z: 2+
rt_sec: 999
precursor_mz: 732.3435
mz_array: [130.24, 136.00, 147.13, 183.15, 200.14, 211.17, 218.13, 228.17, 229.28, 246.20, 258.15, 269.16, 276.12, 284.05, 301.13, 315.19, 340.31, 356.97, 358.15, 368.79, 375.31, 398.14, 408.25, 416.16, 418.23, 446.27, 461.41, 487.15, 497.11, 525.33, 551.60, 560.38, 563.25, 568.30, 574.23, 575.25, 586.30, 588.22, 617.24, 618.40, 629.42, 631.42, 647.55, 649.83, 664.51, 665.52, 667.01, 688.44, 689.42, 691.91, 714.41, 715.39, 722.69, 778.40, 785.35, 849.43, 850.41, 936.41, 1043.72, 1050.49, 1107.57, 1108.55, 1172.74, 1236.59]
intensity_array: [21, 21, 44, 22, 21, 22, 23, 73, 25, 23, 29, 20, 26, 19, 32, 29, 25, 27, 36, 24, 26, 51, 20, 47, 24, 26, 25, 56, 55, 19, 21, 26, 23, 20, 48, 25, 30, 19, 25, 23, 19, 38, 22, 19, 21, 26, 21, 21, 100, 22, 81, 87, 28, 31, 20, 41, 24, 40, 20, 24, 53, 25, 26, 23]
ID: LNEGNSAM(+15.99)ANGIEK (confidence 0.99)
Modified residues: oxidation on M8 | Molecular formula: C58H98N18O24S | Calculated mass: 1462.6722 Da | Mass error: +0.2 ppm | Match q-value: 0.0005 | Observed mass: 1462.672 Da
Peak labels:
m/z 147.13: y1
m/z 276.12: y2
m/z 446.27: y4
m/z 560.38: y5
m/z 631.42: y6
m/z 778.40: y7
m/z 849.43: y8
m/z 936.41: y9
m/z 1050.49: y10
m/z 1107.57: y11
m/z 1236.59: y12
m/z 228.17: b2
m/z 258.15: y2-H2O
m/z 211.17: b2-NH3
m/z 200.14: a2
m/z 850.41: y8 iso1
m/z 1108.55: y11 iso1

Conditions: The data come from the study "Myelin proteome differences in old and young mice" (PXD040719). This one is from Mus musculus. Conditions of this sample: strain: C57BL/6J; material: sciatic nerve myelin fraction (pooled nerves); extract: myelin isolated by sucrose gradient ultracentrifugation. Enzyme used for proteolysis: trypsin. Fragmentation by HCD; spectra measured on Orbitrap Fusion Lumos. Fragment masses are of low resolution, good to about 0.5 m/z.